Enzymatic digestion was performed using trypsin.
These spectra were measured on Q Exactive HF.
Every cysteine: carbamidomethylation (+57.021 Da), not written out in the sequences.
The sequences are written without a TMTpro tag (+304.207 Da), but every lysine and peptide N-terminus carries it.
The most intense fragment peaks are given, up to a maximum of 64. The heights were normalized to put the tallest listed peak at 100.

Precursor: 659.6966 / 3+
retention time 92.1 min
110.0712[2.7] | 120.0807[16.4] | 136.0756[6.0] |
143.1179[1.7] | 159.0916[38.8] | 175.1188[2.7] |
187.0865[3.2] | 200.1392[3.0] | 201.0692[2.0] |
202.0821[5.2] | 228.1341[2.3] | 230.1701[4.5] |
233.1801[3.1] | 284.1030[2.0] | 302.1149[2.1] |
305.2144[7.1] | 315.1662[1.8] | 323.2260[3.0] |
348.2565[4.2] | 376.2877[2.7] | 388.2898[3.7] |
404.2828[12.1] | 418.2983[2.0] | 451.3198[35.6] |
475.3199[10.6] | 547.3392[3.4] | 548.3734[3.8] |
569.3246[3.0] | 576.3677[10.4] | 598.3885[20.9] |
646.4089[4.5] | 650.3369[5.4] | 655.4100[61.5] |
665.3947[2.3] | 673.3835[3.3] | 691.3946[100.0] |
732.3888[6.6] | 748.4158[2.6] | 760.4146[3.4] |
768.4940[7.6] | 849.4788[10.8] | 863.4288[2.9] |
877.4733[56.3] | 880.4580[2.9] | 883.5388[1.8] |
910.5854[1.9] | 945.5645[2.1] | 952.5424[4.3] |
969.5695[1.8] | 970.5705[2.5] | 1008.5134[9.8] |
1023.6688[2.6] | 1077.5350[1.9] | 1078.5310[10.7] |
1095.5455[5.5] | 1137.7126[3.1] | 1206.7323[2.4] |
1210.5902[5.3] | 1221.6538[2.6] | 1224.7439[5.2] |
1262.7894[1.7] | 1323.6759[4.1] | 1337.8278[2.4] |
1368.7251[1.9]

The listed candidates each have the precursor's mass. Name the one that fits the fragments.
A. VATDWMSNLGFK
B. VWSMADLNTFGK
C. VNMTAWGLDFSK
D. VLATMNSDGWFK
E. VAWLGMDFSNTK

It is A, VATDWMSNLGFK. Matched b and y ions per candidate: 12 for A, 3 for B, 3 for C, 3 for D and 3 for E.

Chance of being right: 0.99
Matched peaks: 120.0807 [imm. F]; 159.0916 [imm. W]; 200.1392 [internal NL-28]; 202.0821 [internal SN]; 228.1341 [internal NL]; 302.1149 [internal DW]; 305.2144 [cleaved tag]; 315.1662 [internal SNL]; 376.2877 [a1]; 404.2828 [b1]; 451.3198 [y1]; 475.3199 [b2]; 548.3734 [a3]; 576.3677 [b3]; 598.3885 [y2]; 655.4100 [y3]; 673.3835 [b4-18]; 691.3946 [b4]; 768.4940 [y4]; 849.4788 [a5]; 877.4733 [b5]; 952.5424 [y6-17]; 969.5695 [y6]; 1008.5134 [b6]; 1077.5350 [b7-18]; 1095.5455 [b7]